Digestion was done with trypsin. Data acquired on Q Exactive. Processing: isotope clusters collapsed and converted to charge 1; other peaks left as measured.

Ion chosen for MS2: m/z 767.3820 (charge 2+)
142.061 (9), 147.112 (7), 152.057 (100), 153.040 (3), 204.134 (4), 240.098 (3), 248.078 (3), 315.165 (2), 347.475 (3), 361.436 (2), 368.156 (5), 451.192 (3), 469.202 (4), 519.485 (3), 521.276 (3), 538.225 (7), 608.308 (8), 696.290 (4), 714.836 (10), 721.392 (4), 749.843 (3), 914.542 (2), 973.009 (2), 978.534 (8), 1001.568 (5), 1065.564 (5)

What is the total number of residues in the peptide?
The peptide is 14 residues long.

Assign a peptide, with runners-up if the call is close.
(pyro)-QQQTSGTVLSNM(ox)IK
How sure: secure, 99%

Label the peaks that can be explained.
y1 147.112 | y4 521.276 | y5 608.308 | y6 721.392 | y9 978.534 | y10 1065.564 | b2 240.098 | b3 368.156 | b4 469.202 | y10-CH4SO 1001.568 | b4-H2O 451.192 | b5-H2O 538.225 | b7-H2O 696.290 | int(LSN) 315.165

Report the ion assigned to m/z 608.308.
Peak at m/z 608.308, assigned y5: the last 5 residues (SNMIK), charge 1+.

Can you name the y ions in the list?
y1, y4, y5, y6, y9 and y10.